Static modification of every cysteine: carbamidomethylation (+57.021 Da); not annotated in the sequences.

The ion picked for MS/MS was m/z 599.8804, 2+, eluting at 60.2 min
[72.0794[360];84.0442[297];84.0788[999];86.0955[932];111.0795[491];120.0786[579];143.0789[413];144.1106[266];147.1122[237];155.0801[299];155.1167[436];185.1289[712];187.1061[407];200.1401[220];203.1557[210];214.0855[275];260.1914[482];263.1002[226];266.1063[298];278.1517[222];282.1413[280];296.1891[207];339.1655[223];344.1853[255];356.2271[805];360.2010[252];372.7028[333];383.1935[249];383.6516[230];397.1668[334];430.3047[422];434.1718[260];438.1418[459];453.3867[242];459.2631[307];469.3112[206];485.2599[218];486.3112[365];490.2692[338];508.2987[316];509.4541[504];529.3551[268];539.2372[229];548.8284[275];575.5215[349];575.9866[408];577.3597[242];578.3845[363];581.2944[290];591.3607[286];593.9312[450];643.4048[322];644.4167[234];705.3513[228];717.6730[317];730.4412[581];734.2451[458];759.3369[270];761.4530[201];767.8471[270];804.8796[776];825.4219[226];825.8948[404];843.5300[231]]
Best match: IAK(carb)LSGGVAVIK
Posterior probability: 0.90
Molecular formula: C54H99N15O15
Calculated monoisotopic mass: 1197.7445 Da
Error: +1.4 ppm
Matched intensity: 22%
Bond coverage: 6 of 11
Stretches of unproven order: I1-A2, G6-V8, A9-I11
Fragment ions: 72.0794 V immonium, 86.0955 L/I immonium, 147.1122 y1, 185.1289 b2, 356.2271 b3, 430.3047 y4, 469.3112 b4, 591.3607 precursor-NH3 2+, 643.4048 y7, 730.4412 y8, 843.5300 y9

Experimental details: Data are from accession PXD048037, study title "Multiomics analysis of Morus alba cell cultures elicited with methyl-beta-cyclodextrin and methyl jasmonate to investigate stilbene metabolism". The specimen is from Morus alba. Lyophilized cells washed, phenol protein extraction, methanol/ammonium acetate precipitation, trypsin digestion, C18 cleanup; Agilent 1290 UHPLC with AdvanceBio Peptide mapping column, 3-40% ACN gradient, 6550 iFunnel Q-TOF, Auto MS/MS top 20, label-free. Proteins were digested with trypsin. Acquisition: CID on 6550 iFunnel Q-TOF LC/MS.